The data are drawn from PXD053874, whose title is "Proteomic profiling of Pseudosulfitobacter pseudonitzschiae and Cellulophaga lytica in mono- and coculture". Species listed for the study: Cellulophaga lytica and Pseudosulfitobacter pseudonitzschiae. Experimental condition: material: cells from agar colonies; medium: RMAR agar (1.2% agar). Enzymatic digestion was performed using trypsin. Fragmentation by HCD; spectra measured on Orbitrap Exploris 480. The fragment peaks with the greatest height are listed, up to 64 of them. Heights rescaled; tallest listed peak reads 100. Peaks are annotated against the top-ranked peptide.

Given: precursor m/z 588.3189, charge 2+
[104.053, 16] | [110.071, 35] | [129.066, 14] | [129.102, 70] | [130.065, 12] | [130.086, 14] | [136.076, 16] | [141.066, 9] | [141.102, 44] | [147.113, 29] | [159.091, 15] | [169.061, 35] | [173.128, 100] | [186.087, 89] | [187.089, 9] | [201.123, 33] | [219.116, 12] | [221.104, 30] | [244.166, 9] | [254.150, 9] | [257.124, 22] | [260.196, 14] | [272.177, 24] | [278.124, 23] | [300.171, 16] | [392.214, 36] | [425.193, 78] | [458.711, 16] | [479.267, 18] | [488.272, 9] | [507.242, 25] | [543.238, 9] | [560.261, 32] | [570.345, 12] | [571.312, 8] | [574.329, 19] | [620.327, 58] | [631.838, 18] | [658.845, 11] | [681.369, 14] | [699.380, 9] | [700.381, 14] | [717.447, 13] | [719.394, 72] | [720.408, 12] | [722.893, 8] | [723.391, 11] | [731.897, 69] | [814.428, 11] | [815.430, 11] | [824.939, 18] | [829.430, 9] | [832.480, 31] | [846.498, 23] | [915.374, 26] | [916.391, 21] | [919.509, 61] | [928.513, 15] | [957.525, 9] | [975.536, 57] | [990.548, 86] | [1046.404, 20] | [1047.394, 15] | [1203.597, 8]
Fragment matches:
y1 +K: 147.113
y4 +GST: 392.214
y5 +D: 507.242
y6 +L: 620.327
y7 +V: 719.394
y8 +L: 832.480
y9 +S: 919.509
y10 +A: 990.548
b2 +GQ: 186.087
b3 +A: 257.124
y1-H2O: 129.102
y1-NH3: 130.086
b2-NH3: 169.061
b2 M+1: 187.089
Proposed peptides:
1. GQASLVLDGSTK | 0.99
PTMs: none
Bonds covered: 8 of 11
Source protein: Peptidase M16 domain protein (Celly_2535, F0RIK8)
Order taken from the database: G1-Q2, G9-T11